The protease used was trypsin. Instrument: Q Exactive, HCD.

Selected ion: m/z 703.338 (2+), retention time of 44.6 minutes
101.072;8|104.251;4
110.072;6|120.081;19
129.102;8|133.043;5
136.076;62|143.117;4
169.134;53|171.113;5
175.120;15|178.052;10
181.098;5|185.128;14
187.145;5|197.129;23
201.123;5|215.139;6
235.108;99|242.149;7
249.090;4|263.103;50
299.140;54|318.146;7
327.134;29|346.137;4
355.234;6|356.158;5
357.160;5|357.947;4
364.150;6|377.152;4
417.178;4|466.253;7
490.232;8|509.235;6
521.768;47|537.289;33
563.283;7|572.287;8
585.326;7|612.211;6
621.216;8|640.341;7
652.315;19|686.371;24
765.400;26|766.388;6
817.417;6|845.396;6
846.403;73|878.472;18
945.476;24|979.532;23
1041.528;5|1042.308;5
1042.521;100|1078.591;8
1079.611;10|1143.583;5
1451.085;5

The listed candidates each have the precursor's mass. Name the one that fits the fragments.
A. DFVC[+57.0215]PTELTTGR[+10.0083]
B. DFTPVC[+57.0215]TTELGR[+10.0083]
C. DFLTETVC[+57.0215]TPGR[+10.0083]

B fits best. b and y ions with a match: 6 for A, 13 for B and 5 for C.

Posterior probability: 0.99
Matched peaks: 120.081: immonium F, 133.043: immonium C(cam), 143.117: internal LG-CO, 169.134: internal PV-CO, 171.113: internal LG, 185.128: y1, 197.129: internal PV, 235.108: a2, 242.149: y2, 263.103: b2, 346.137: b3-H2O, 355.234: y3, 357.160: internal PVC[+57.0215], 364.150: b3, 521.768: y9 2+, 563.283: y10-H2O 2+, 572.287: y10 2+, 585.326: y5, 686.371: y6, 846.403: y7, 945.476: y8, 1042.521: y9, 1143.583: y10